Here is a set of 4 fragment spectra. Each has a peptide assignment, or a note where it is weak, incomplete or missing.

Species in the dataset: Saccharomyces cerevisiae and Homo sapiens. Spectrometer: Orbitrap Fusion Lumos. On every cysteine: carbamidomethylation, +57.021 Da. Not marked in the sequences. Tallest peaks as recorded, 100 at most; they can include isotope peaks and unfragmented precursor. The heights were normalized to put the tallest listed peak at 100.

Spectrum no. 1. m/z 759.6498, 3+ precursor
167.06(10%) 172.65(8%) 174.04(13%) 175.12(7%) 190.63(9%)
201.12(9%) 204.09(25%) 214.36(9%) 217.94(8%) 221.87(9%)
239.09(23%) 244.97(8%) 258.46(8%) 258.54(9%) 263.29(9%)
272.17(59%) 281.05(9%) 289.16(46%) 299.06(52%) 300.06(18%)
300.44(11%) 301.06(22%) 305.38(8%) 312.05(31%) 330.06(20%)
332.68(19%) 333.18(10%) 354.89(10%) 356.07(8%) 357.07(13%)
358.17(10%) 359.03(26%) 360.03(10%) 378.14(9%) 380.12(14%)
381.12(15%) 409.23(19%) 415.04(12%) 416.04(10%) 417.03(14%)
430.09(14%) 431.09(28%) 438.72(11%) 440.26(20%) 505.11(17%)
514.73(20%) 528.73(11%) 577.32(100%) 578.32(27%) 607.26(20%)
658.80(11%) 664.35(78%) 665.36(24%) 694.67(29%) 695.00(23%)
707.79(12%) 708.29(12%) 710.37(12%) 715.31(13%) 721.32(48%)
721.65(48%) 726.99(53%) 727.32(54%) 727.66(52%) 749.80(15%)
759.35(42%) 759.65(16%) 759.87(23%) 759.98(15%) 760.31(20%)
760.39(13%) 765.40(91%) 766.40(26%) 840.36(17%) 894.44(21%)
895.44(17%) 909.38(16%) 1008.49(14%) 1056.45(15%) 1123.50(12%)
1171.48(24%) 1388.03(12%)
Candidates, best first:
1) TRS(ph)LSSQS(ph)FDNETSPAHPR (25%)
2) T(ph)RSLSSQS(ph)FDNETSPAHPR (25%)
3) T(ph)RSLS(ph)SQSFDNETSPAHPR (20%)
4) TRS(ph)LS(ph)SQSFDNETSPAHPR (15%)
5) something else (15%)
Assigned peaks, taking the likeliest candidate: 175.12 (y1) | 201.12 (int LS) | 272.17 (y2) | 289.16 (y5(2+)) | 332.68 (y6(2+)) | 333.18 (y6(2+)+i) | 409.23 (y3) | 438.72 (y8-18(2+)) | 440.26 (b4-98) | 528.73 (b9-98(2+)) | 577.32 (y5) | 578.32 (y5+i) | 607.26 (b5-18) | 664.35 (y6) | 665.36 (y6+i) | 707.79 (b12-98(2+)) | 708.29 (b12-98(2+)+i) | 726.99 (precursor-98(3+)) | 727.32 (precursor-98(3+)+i) | 727.66 (precursor-98(3+)+2i) | 759.65 (precursor(3+)) | 759.98 (precursor(3+)+i) | 760.31 (precursor(3+)+2i) | 765.40 (y7) | 766.40 (y7+i) | 840.36 (b7) | 894.44 (y8) | 895.44 (y8+i) | 909.38 (b8-98) | 1008.49 (y9) | 1056.45 (b9-98) | 1123.50 (y10) | 1171.48 (b10-98)

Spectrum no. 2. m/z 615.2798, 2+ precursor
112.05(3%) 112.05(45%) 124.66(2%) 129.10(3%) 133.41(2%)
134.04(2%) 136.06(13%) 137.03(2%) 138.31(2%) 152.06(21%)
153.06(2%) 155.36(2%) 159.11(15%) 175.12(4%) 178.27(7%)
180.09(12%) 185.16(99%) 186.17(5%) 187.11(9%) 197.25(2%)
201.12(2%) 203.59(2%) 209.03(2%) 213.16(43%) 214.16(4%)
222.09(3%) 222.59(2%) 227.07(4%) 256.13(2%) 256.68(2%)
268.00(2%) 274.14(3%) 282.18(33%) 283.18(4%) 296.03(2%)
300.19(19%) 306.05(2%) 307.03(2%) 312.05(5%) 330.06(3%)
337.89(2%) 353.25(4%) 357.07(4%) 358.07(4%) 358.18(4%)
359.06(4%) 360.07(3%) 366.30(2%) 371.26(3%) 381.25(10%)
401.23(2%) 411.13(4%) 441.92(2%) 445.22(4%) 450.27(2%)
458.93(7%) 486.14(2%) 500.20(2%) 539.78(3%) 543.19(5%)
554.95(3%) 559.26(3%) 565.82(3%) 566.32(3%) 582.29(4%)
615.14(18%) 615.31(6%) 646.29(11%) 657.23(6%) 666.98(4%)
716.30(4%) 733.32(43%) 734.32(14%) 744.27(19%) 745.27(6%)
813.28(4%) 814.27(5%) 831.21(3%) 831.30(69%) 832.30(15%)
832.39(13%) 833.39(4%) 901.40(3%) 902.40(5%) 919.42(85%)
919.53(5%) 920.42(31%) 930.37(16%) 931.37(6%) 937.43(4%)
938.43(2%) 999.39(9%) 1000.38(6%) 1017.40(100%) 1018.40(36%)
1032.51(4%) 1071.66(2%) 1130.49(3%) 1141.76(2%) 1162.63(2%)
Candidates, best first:
1) VISVSSNSNS(ph)R (90%)
2) VISVSSNS(ph)NSR (10%)
Formula: C45H81N16O22P
Assigned peaks, taking the likeliest candidate: 159.11 (int SV-28) | 175.12 (y1) | 185.16 (a2) | 186.17 (a2+i) | 187.11 (int SV) | 201.12 (int IS) | 213.16 (b2) | 214.16 (b2+i) | 256.13 (int SVS-18) | 274.14 (int SVS) | 282.18 (b3-18) | 283.18 (b3-18+i) | 300.19 (b3) | 358.18 (y3-98) | 381.25 (b4-18) | 445.22 (y4-98) | 500.20 (y9-18(2+)) | 543.19 (y4) | 559.26 (y5-98) | 646.29 (y6-98) | 657.23 (y5) | 733.32 (y7-98) | 734.32 (y7-98+i) | 744.27 (y6) | 745.27 (y6+i) | 813.28 (y7-18) | 814.27 (y7-17) | 831.30 (y7) | 832.30 (y7+i) | 832.39 (y8-98) | 833.39 (y8-98+i) | 919.42 (y9-98) | 920.42 (y9-98+i) | 930.37 (y8) | 931.37 (y8+i) | 999.39 (y9-18) | 1000.38 (y9-18+i) | 1017.40 (y9) | 1018.40 (y9+i) | 1032.51 (y10-98) | 1130.49 (y10)

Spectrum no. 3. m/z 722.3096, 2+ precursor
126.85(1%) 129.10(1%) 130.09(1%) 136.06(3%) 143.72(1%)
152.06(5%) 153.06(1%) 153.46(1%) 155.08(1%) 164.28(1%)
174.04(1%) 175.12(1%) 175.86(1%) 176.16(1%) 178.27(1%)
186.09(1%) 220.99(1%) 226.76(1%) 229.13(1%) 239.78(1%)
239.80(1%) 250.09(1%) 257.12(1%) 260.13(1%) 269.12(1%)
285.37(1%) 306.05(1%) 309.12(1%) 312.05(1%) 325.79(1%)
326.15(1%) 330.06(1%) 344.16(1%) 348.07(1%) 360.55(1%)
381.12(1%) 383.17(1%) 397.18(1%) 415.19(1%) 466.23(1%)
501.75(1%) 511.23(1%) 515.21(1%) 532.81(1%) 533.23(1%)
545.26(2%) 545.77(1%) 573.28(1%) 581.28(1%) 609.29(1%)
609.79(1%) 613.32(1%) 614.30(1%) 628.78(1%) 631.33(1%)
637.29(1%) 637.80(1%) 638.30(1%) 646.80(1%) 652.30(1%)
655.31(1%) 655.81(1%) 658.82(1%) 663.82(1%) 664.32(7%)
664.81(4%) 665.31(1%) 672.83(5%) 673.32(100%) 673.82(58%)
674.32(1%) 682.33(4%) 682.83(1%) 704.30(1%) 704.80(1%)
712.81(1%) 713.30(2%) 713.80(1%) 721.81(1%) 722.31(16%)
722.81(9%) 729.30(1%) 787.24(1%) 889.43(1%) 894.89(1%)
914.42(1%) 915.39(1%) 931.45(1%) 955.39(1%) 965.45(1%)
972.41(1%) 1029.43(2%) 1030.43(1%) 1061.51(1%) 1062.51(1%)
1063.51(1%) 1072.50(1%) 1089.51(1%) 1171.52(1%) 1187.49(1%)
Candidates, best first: no peptide assigned

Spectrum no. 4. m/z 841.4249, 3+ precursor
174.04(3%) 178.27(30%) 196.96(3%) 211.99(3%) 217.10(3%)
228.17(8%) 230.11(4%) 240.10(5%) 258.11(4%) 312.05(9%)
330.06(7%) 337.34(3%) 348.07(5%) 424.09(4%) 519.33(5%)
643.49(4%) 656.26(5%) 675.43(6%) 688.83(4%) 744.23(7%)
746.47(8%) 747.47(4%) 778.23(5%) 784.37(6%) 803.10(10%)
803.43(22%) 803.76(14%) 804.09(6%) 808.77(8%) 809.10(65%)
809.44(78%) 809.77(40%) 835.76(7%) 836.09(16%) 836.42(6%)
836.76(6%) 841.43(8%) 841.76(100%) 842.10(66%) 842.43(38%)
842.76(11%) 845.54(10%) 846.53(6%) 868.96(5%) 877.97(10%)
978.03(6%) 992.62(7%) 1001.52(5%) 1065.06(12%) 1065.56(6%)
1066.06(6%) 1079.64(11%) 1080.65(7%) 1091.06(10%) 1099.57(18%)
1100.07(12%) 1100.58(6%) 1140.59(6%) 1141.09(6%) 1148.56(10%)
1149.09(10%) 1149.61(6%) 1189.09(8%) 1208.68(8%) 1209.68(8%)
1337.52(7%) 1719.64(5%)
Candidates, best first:
1) KVSS(ph)SSIATTGSQESFVARPFKK (25%)
2) KVS(ph)SSSIATTGSQESFVARPFKK (25%)
3) KVSSS(ph)SIATTGSQESFVARPFKK (20%)
4) KVSSSS(ph)IATTGSQESFVARPFKK (15%)
Assigned peaks, taking the likeliest candidate: 228.17 (b2) | 519.33 (y4) | 656.26 (b6) | 675.43 (y5) | 746.47 (y6) | 747.47 (y6+i) | 808.77 (precursor-98(3+)) | 835.76 (precursor-17(3+)) | 836.09 (precursor-17(3+)+i) | 836.42 (precursor-17(3+)+2i) | 836.76 (precursor-17(3+)+3i) | 841.43 (precursor(3+)) | 845.54 (y7) | 846.53 (y7+i) | 868.96 (y16-17(2+)) | 992.62 (y8) | 1001.52 (b11-98) | 1079.64 (y9) | 1080.65 (y9+i) | 1189.09 (y22-17(2+)) | 1208.68 (y10) | 1209.68 (y10+i)